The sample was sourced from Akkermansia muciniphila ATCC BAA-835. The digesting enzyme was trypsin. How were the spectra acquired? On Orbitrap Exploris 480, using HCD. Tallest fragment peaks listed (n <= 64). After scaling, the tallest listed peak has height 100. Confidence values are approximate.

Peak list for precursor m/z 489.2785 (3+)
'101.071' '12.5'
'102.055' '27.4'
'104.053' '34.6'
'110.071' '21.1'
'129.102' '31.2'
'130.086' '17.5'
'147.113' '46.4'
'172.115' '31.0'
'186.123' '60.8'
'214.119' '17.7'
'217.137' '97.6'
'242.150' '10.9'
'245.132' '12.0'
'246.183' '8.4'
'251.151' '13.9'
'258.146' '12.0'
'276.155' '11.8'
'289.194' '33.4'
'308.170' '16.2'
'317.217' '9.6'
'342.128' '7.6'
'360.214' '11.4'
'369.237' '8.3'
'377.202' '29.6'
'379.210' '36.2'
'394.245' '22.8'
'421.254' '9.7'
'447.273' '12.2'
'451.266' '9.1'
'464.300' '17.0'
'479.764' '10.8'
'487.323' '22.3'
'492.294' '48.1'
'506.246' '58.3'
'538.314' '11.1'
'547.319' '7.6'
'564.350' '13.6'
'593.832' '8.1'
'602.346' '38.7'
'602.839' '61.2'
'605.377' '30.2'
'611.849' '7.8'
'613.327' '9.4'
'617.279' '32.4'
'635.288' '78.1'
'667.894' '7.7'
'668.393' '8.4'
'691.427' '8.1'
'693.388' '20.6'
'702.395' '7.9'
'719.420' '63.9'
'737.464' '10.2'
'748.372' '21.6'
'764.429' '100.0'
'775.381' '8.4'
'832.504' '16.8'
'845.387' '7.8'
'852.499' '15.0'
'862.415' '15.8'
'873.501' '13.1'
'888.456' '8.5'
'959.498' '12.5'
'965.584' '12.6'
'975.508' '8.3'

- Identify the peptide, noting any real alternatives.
  MIQQIDHIGIAVK (0.99)

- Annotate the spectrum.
  * 217.137 = a2
* 602.839 = y11-NH3^2+
* 147.113 = y1
* 602.346 = y11-H2O^2+
* 104.053 = imm. M
* 129.102 = y1-H2O
* 487.323 = y5
* 110.071 = imm. H
* 130.086 = y1-NH3
* 308.170 = int. HIG
* 852.499 = y8
* 965.584 = y9
* 101.071 = imm. Q
* 245.132 = b2
* 538.314 = y10-H2O^2+
* 737.464 = y7
* 421.254 = int. HIGI
* 317.217 = y3
* 668.393 = y12^2+ 13C
* 246.183 = y2
* 369.237 = y7^2+
* 667.894 = y12^2+
* 547.319 = y10^2+
Probable co-eluting peptide: AGIHIINLEETEK (3+, m/z 489.60): b3 242.150, y2 276.155, y3 377.202, b4 379.210, b5 492.294, y4 506.246, b6 605.377, y5 635.288, b7 719.420, y6 748.372, b8 832.504, y7 862.415